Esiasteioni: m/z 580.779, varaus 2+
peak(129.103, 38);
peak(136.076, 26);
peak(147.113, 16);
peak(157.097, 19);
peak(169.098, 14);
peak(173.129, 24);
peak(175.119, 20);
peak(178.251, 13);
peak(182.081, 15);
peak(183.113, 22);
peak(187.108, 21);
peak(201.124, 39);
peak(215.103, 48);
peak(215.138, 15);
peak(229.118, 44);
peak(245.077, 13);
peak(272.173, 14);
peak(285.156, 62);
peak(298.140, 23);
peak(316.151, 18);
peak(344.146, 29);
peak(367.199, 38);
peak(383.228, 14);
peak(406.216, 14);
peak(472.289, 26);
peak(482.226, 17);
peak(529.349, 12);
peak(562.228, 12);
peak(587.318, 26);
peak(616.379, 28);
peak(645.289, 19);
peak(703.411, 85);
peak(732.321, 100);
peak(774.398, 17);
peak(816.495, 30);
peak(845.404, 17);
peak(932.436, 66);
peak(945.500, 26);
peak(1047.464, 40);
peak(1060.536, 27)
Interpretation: LDSISYN[Deamidated]GYK
Confidence: 99%
Formula: C52H77N11O19
Intensity explained: 44%
Cleavages seen: 8 of 9
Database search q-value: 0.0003
Labelled peaks:
  147.113 y1
  367.199 y3
  482.226 y4
  645.289 y5
  732.321 y6
  845.404 y7
  932.436 y8
  1047.464 y9
  229.118 b2
  316.151 b3
  129.103 y1-18
  298.140 b3-18
  201.124 a2
  136.076 Y immonium

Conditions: The sample derives from Moorella thermoacetica ATCC 39073. Experimental condition: strain: ATCC 39073. Proteins were proteolysed with trypsin. Which instrument and fragmentation? Orbitrap Fusion Lumos and HCD.